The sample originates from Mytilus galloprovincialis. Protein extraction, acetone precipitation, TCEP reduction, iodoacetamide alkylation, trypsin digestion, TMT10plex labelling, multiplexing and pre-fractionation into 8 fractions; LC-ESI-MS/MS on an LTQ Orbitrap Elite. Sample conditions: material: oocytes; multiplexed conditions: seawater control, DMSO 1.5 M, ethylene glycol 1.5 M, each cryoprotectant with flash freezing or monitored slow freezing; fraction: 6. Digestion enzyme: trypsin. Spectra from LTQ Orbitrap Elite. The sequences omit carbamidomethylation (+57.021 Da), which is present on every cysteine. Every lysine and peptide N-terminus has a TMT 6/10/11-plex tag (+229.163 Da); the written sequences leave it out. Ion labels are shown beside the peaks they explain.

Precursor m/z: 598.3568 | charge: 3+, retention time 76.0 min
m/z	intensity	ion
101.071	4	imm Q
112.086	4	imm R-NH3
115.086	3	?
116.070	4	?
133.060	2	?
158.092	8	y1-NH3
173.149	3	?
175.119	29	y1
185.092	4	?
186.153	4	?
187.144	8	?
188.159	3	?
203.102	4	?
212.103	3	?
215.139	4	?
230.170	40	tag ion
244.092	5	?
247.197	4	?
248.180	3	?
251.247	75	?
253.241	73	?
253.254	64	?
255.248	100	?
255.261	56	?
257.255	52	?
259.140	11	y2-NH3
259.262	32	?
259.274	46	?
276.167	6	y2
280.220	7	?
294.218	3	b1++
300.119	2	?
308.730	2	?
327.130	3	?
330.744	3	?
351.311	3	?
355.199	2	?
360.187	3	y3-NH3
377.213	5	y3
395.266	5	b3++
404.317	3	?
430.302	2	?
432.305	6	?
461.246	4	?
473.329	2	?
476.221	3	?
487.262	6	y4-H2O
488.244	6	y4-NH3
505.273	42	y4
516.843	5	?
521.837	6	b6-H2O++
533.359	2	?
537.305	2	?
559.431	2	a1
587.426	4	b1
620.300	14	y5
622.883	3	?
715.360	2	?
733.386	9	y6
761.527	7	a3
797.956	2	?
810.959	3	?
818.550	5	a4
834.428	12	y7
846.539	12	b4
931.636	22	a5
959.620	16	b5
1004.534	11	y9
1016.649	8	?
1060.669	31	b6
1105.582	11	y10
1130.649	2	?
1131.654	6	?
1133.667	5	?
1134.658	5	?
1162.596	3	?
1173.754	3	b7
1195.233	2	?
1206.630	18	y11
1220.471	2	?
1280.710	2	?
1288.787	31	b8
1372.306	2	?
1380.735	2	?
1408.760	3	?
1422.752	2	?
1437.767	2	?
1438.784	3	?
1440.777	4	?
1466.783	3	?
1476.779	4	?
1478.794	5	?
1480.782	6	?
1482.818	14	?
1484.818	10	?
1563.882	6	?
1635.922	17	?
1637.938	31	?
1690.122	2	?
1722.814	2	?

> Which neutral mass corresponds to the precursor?
1792.049 Da, calculated as (m/z − 1.00728) × 3.

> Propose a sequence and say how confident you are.
1) KTTGLTIDQTTR (confidence 0.99)